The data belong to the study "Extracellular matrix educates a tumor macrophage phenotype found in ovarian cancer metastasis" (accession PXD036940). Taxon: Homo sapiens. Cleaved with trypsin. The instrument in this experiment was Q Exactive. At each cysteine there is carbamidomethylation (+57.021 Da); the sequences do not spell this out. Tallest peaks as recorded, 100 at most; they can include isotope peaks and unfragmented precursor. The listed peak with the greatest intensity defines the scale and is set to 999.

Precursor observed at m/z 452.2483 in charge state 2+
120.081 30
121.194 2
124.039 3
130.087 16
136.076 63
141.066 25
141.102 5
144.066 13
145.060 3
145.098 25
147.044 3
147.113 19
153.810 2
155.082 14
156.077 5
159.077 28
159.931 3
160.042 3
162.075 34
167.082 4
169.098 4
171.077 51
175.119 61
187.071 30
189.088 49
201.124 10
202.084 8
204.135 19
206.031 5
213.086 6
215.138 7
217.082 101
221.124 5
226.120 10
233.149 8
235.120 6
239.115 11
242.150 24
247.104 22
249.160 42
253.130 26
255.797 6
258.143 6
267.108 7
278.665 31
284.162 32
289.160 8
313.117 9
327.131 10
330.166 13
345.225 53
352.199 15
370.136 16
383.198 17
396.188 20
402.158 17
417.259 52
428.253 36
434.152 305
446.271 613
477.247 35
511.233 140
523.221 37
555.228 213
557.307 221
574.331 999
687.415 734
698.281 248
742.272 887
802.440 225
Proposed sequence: TDIQTAVR
Conf.: high
Other contenders: none
Modifications: none; Molecular formula: C37H66N12O14; Error: -0.1 ppm; Share of listed intensity explained: 54%; Cleavages seen: 6 of 7; Species: Homo sapiens; Observed mass: 902.482 Da; Order taken from the database: A6-V7
Assigned peaks:
* 574.331 = y5
* 687.415 = y6
* 446.271 = y4
* 802.440 = y7
* 557.307 = y5-NH3
* 217.082 = b2
* 175.119 = y1
* 345.225 = y3
* 189.088 = a2
* 278.665 = y5-H2O²⁺
* 242.150 = IQ internal
* 330.166 = b3